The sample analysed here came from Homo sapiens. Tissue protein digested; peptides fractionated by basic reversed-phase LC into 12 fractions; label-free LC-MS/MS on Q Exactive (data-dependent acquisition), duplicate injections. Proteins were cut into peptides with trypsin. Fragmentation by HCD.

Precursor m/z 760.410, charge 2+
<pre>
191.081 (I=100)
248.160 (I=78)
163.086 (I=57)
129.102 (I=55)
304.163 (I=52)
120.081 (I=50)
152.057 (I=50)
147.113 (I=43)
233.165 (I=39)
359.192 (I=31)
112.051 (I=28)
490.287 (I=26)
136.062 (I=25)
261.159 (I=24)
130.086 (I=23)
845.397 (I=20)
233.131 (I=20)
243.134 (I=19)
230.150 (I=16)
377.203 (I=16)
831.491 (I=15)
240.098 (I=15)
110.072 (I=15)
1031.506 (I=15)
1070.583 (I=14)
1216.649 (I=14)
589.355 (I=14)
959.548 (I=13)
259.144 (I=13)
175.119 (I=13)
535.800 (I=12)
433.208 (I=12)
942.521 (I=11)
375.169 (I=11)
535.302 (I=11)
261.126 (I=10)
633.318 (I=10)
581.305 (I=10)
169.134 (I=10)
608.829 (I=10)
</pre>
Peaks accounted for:
| m/z | ion |
|---|---|
| 147.113 | y1 |
| 248.160 | y2 |
| 377.203 | y3 |
| 490.287 | y4 |
| 589.355 | y5 |
| 831.491 | y7 |
| 959.548 | y8 |
| 1216.649 | y10 |
| 608.829 | y10^2 |
| 191.081 | b1 |
| 304.163 | b2 |
| 433.208 | b3 |
| 129.102 | y1-H2O |
| 130.086 | y1-NH3 |
| 230.150 | y2-H2O |
| 359.192 | y3-H2O |
| 942.521 | y8-NH3 |
| 1070.583 | y9-NH3 |
| 535.302 | y9-H2O^2 |
| 535.800 | y9-NH3^2 |
| 163.086 | a1 |
| 243.134 | LE internal |
| 120.081 | imm(F) |
Top candidate: (carb)-FLEQQNKVLETK
Probability correct: 0.99
Theoretical neutral mass: 1518.8042 Da
Bonds covered: 10 of 11
Stretches of unproven order: N6-K7